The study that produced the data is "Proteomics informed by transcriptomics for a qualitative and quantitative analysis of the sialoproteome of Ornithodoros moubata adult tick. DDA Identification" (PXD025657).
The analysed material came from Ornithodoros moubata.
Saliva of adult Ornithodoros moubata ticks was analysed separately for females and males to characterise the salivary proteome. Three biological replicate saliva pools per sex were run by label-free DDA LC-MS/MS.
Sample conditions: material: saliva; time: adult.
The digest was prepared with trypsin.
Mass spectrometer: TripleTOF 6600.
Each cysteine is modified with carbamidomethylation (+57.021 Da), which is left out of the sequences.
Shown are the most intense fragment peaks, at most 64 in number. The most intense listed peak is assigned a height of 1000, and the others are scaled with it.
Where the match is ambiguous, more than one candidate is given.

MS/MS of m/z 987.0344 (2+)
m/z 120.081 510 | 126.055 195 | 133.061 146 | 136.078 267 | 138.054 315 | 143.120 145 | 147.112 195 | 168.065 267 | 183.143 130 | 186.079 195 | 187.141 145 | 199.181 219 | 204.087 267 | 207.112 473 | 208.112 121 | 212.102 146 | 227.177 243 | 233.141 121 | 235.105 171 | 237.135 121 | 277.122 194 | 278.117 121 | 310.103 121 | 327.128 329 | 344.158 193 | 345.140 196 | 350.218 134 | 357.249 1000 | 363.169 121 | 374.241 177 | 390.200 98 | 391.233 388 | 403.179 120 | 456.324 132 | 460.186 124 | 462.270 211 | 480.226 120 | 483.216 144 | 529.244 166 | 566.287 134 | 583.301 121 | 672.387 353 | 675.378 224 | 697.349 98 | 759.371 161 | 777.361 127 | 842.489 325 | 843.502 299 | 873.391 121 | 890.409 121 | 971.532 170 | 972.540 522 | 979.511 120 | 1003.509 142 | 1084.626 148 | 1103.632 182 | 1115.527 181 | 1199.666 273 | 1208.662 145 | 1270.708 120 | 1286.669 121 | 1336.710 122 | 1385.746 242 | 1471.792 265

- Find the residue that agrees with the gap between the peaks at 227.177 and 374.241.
  The gap is 147.064, which matches phenylalanine (F), residue mass 147.068.

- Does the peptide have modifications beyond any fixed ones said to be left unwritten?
  No.

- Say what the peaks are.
  - y1, 147.112
- y3, 357.249
- y4, 456.324
- y6, 672.387
- y8, 842.489
- y9, 971.532
- y10, 1084.626
- b2, 227.177
- b3, 374.241
- a2, 199.181
- int LFE, 390.200
- immonium F, 120.081

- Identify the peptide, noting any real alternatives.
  {"LLFESNANLEGISEVPLK": "secure"}

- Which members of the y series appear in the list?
  y1, y3, y4, y6, y8, y9 and y10.

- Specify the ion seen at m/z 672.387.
  The peak at m/z 672.387 is y6: the last 6 residues (SEVPLK), charge 1+.

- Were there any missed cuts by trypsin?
  Zero.

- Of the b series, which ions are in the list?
  b2 and b3.